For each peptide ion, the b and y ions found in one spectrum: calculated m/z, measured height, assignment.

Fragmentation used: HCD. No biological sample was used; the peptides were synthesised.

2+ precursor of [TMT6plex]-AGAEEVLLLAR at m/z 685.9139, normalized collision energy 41
175.12 68 y1
246.16 12 y2
301.21 20 b1
358.23 12 b2
359.24 10 y3
429.27 14 b3
472.32 9 y4
558.31 26 b4
585.41 8 y5
684.48 18 y6
687.35 100 b5
786.42 96 b6
813.52 14 y7
899.50 66 b7
942.56 7 y8
1012.59 19 b8
1013.60 12 y9
1070.62 23 y10
1125.67 2 b9

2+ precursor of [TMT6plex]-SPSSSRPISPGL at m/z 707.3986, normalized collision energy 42
132.10 2 y1
189.12 8 y2
286.18 82 y3
317.20 100 b1
373.21 30 y4
416.23 22 b6^2
464.76 3 b7^2
501.29 17 b3
521.30 4 b8^2
564.81 9 b9^2
583.34 13 y6
588.32 22 b4
641.85 7 b11^2
675.35 15 b5
739.45 2 y7
826.48 5 y8
831.45 4 b6
913.51 6 y9
928.50 2 b7
1000.54 8 y10
1041.59 2 b8
1097.59 52 y11

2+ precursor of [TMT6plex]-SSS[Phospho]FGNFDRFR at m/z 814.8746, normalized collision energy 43
175.12 95 y1
317.20 100 b1
322.19 99 y2
404.23 51 b2
478.29 67 y3
911.45 6 y7

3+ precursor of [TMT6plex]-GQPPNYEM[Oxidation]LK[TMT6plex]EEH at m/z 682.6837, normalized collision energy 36
156.08 50 y1
285.12 8 y2
287.19 9 b1
386.21 5 y4^2
414.16 6 y3
415.25 100 b2
442.76 6 y5^2
512.30 7 b3
516.27 2 y6^2
723.40 46 b5
771.42 17 y4
816.40 8 y11^2
884.50 10 y5
886.46 9 b6
1015.50 7 b7

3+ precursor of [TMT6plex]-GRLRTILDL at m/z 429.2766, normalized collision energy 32
132.10 91 y1
222.15 27 b2^2
247.13 64 y2
407.27 9 b5^2
463.81 55 b6^2
520.35 55 b7^2
577.86 100 b8^2

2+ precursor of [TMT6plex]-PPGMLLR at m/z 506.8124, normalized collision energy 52
175.12 100 y1
288.20 10 y2
327.22 6 b1
401.29 5 y3
424.28 2 b2
481.30 58 b3
532.33 3 y4
589.35 3 y5
612.34 40 b4
686.40 13 y6
725.42 3 b5